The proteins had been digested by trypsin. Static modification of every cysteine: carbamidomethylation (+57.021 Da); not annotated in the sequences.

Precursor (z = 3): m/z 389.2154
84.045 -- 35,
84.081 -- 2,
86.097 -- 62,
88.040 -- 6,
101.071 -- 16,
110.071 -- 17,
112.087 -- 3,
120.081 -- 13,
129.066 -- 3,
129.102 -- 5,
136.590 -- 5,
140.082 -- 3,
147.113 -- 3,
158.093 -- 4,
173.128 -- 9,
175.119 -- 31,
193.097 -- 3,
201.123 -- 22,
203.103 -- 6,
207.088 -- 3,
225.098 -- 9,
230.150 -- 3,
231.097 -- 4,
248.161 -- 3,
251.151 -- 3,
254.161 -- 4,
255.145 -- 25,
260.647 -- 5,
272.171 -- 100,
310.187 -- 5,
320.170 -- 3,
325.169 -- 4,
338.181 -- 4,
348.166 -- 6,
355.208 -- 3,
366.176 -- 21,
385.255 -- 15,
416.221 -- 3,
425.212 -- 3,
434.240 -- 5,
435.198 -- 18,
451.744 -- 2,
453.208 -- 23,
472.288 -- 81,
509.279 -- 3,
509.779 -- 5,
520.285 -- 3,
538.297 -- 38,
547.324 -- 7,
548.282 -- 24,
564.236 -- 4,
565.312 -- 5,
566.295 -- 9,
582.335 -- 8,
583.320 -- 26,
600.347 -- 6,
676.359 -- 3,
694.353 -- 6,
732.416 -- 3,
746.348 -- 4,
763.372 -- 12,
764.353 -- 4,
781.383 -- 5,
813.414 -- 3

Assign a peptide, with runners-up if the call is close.
DIHSLQSLPR
Posterior probability: 99%

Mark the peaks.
[(84.045, "immonium Q-NH3"), (86.097, "immonium L/I"), (88.040, "a1"), (101.071, "immonium Q"), (110.071, "immonium H"), (112.087, "immonium R-NH3"), (136.590, "y2²⁺"), (158.093, "y1-NH3"), (175.119, "y1"), (201.123, "a2"), (207.088, "internal HS-H2O"), (225.098, "internal HS"), (251.151, "internal IH"), (254.161, "y2-H2O"), (255.145, "y2-NH3"), (272.171, "y2"), (338.181, "a3"), (348.166, "b3-H2O"), (366.176, "b3"), (385.255, "y3"), (425.212, "a4"), (435.198, "b4-H2O"), (453.208, "b4"), (472.288, "y4"), (538.297, "a5"), (548.282, "b5-H2O"), (566.295, "b5"), (582.335, "y5-H2O"), (583.320, "y5-NH3"), (600.347, "y5"), (694.353, "b6"), (763.372, "b7-H2O"), (764.353, "b7-NH3"), (781.383, "b7")]

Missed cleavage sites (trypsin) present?
It has none.

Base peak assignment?
Ion y2 is the peak at m/z 272.171: the last 2 residues (PR), charge 1+.

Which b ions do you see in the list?
b3, b4, b5, b6 and b7.